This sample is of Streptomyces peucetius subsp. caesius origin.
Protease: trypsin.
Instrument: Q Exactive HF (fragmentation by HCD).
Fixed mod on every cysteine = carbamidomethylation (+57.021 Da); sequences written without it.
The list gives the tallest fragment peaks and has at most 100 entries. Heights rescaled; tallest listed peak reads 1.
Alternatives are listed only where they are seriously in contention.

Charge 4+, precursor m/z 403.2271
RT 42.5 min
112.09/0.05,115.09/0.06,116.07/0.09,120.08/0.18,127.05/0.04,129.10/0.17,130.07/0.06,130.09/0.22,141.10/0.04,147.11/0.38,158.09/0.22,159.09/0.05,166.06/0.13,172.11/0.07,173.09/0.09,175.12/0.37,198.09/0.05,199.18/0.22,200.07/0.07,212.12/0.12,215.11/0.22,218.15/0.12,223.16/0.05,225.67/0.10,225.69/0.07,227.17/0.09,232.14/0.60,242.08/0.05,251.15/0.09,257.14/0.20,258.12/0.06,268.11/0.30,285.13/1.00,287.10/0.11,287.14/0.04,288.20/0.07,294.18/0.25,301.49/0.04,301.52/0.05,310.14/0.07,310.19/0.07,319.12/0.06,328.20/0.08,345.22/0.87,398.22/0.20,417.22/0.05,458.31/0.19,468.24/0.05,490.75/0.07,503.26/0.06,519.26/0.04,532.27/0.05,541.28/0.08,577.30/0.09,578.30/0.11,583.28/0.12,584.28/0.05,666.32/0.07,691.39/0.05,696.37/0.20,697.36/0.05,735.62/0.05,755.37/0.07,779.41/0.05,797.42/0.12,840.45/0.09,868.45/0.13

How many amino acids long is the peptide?
It contains 14 residues.

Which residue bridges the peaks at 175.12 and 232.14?
gap=57.02; residue=glycine (G); residue mass=57.02

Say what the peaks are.
- 175.12: y1 +R
- 232.14: y2 +G
- 345.22: y3 +L
- 458.31: y4 +L
- 285.13: b2 +FH
- 398.22: b3 +L
- 490.75: b8^2+
- 541.28: b9^2+ +T
- 158.09: y1-17
- 215.11: y2-17
- 328.20: y3-17
- 532.27: b9-18^2+
- 257.14: a2
- 173.09: internal-TA
- 199.18: internal-LL-28
- 223.16: internal-HL-28
- 227.17: internal-LL
- 251.15: internal-HL
- 112.09: imm. R-17
- 120.08: imm. F

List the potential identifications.
FHLVDRPDTALLGR 99%

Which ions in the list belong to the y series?
y1, y2, y3 and y4.

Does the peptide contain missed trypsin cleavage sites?
No, none.